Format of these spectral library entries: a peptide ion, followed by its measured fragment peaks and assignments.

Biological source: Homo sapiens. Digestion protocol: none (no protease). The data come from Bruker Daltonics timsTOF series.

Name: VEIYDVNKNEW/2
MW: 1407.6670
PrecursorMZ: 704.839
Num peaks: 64
229.114 12 b2
249.152 14
279.104 8
316.124 7 y2-H2O
342.198 29 b3
392.178 9 IYD internal
448.179 9 y3
486.226 8 NKNE internal
495.259 7
512.293 9
545.261 10
576.268 10 y4
591.289 17
603.292 10
606.266 18
609.696 7
613.705 10
620.286 24 b5
627.930 7
673.295 18 y5-NH3
675.274 13
683.281 9
690.319 37 y5
691.331 16 y5 13C
719.361 33 b6
725.374 18
741.361 10
747.090 7
772.351 14 y6-NH3
788.118 8
789.387 43 y6
833.396 10 b7
838.454 57
840.459 11
863.378 20
869.370 8
880.363 9
887.382 37 y7-NH3
904.413 93 y7
907.419 7
944.482 14 b8-NH3
948.484 7
953.488 7
955.512 10
961.490 9 b8
976.467 23
1007.453 8
1023.553 8
1026.528 10
1049.463 9 y8-H2O
1050.451 30 y8-NH3
1057.518 13 b9-H2O
1067.473 100 y8
1075.542 10 b9
1076.530 10 b9 13C
1163.518 17 y9-NH3
1180.558 32 y9
1204.578 66 b10
1391.640 24
1408.671 37 parent
1410.384 32
1782.518 12
1981.947 11
2477.235 8
How sure: firm, 99%

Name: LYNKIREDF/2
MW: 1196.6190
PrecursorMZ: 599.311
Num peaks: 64
245.073 2 ED internal
249.158 4 a2
277.149 9 b2
389.173 2
391.192 2 b3
399.223 3
401.222 2
465.716 3
481.210 1
485.267 3
495.296 2
501.277 5 b4-H2O
514.257 3 IRED internal
516.775 3 b8²⁺
517.274 8
525.230 2
525.779 9
534.264 5 y8-NH3²⁺
536.970 2
543.273 2
548.755 2
549.221 4 y4-NH3
566.252 23 y4
576.307 2
585.970 2
614.349 2 b5-H2O
627.265 2
632.370 2 b5
642.351 2
659.383 2
664.334 2
679.338 39 y5
700.369 2
726.397 3
739.375 3
755.357 3
756.401 6
774.410 3
788.474 4 b6
793.397 2
801.386 2
807.433 34 y6
887.420 3
889.499 4
903.464 2 y7-H2O
904.447 16 y7-NH3
910.111 2
913.379 2
913.515 2
919.468 2
921.476 100 y7
931.405 2
933.436 3
937.500 5
948.431 2
1032.547 3 b8
1050.554 2
1067.523 4 y8-NH3
1068.526 4 y8-NH3 13C
1084.527 46 y8
1115.557 3
1180.600 4
1198.627 27
2191.965 2
How sure: firm, 99%

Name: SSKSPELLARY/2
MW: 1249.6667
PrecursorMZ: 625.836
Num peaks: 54
303.155 3 b3
324.177 1
342.163 1
345.143 1
354.162 4
372.180 6 b4-H2O
390.192 14 b4
409.208 2 y3
431.246 2 y7²⁺
453.270 1 PELL internal
487.248 1 b5
522.298 5 y4
538.803 11 y9²⁺
570.303 1
571.277 2
592.340 1
597.321 1
613.850 1
616.293 5 b6
623.858 1
634.862 1
635.378 8 y5
668.382 1
698.420 3
729.356 1 b7
749.397 1
764.425 3 y6
767.413 4
772.397 1
775.424 1
785.435 3
801.414 1
843.469 2 y7-H2O
851.393 1
861.477 100 y7
889.481 1
923.438 3
930.487 8 y8-H2O
948.510 63 y8
966.442 1
1037.542 2
1061.564 2
1069.618 4 b10
1076.606 7 y9
1079.572 2
1087.600 3
1146.648 2 y10-NH3
1163.622 4 y10
1220.646 2
1232.647 19
1250.667 100 parent
1259.645 3
1425.746 2
1746.894 1
How sure: firm, 99%

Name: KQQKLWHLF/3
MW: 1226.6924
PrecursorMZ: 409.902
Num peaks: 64
279.168 12 y2
324.141 30
367.205 15 b3-H2O
398.220 11 b6-NH3²⁺
402.216 9
426.189 11
437.222 47 LWH internal
453.272 8
457.751 20
459.251 12
467.762 8
479.217 10
496.287 9 b4-NH3
509.299 26
513.305 17 b4
517.811 19
522.316 13
529.239 10
540.814 8
541.317 29
557.289 14
565.316 7 KLWH internal
568.289 8
573.309 18
578.295 13
587.292 9
591.343 9
602.300 39 y4
609.361 16 b5-NH3
612.305 11
635.350 8
638.374 9
665.387 19
666.371 11
676.356 12
693.375 50
694.387 14
696.417 8
701.409 7
715.391 21 y5
725.369 9
750.404 10
757.379 8
762.485 12
776.410 27
787.386 13
788.448 16
790.446 7
793.428 8
804.408 57
821.440 38
831.448 42
843.479 12 y6
869.457 15
888.529 24
904.504 35
921.534 25 a7
932.500 100 b7-NH3
949.534 27 b7
950.523 12 b7 13C
954.513 31 y7-NH3
961.544 11
1210.648 28
1227.687 19 parent
How sure: firm, 99%

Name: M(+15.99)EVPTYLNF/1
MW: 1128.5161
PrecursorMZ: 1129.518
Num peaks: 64
331.154 10
370.200 7
376.163 11 b3
378.183 16
401.176 10
435.613 6
449.149 9
451.138 10
452.207 11
460.138 11
475.243 15
479.144 8
483.238 7
493.248 8
495.187 8
522.166 8
544.171 12
551.229 8
556.261 20 y4
560.182 10
569.233 7
572.255 14
574.255 16 b5
575.198 10
584.306 7
589.297 16 PTYLN internal
590.293 25
593.179 7
622.105 7
622.288 10
632.181 8
646.220 14
672.254 11
681.149 9
689.247 10
691.976 6
699.191 7
704.233 6
718.307 8
719.306 21 b6-H2O
721.353 9
724.971 9
730.328 8
733.231 12
733.336 6
736.334 28
737.327 8 b6
738.314 15
754.373 100 y6
757.410 7
764.364 8
776.272 8
786.410 10 b7-CH4SO
791.454 11
815.284 11
850.400 32 b7
853.430 17 y7
929.407 6
936.451 10 a8
964.447 18 b8
1048.482 6
1049.485 7
1099.284 7
1112.508 14 parent-NH3
How sure: firm, 99%

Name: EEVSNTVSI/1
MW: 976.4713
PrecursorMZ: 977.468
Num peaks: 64
259.088 11 b2
285.115 14
312.151 12
358.155 8 b3
384.182 25
402.195 20 VSNT internal
409.169 8
412.192 22
426.221 9
427.172 14 b4-H2O
431.188 9
440.177 16
445.185 35 b4
456.247 12
464.129 9
478.195 14
483.228 17
496.216 9
499.242 12
512.219 13
513.212 8
516.254 18 y5-NH3
523.222 25
526.217 20
531.242 22
540.271 9
541.231 21 b5-H2O
559.257 12
561.208 8
563.215 9
568.261 9
573.245 12
579.221 13
595.125 9
598.246 15
603.290 9 y6-NH3
612.301 11
620.324 13 y6
624.259 59
627.294 15
633.270 21
638.048 8
642.268 100 b6-H2O
654.344 10
660.275 87 b6
680.295 10
696.316 19
706.298 27
713.340 18
714.323 29
723.325 53
731.344 17 a7
741.334 87 b7-H2O
759.350 34 b7
760.343 10 b7 13C
777.377 12
785.353 11
810.360 13
811.331 27
828.366 35 b8-H2O
831.350 14
941.395 15
960.457 34 parent-NH3
979.408 23
How sure: firm, 99%